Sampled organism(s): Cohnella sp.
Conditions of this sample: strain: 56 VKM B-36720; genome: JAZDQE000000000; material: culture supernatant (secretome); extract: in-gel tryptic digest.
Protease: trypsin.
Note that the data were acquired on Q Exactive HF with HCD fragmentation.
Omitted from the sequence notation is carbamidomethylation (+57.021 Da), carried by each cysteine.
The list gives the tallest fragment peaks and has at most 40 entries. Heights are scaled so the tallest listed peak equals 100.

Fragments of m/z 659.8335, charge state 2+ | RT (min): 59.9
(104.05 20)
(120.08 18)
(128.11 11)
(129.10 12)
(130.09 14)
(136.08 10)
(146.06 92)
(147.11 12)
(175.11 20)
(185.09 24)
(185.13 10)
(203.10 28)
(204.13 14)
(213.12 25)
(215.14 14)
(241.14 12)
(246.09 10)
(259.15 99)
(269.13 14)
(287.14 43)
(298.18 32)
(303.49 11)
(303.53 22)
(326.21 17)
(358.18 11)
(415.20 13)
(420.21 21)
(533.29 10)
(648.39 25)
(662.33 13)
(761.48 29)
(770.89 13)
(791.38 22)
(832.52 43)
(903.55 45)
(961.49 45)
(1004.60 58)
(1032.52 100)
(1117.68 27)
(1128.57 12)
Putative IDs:
  [Acetyl]-MIAGLEEISEGK (80%)
  another sequence or form (20%)
Peak identities:
imm(M)	104.05
y1-H2O	129.10
y1-NH3	130.09
a1	146.06
y1	147.11
internal IA	185.13
y2	204.13
a2	259.15
b2-H2O	269.13
b2	287.14
b3	358.18
b4	415.20
y4	420.21
y5	533.29
y6	662.33
y7	791.38
y9	961.49
y10	1032.52
y11-NH3	1128.57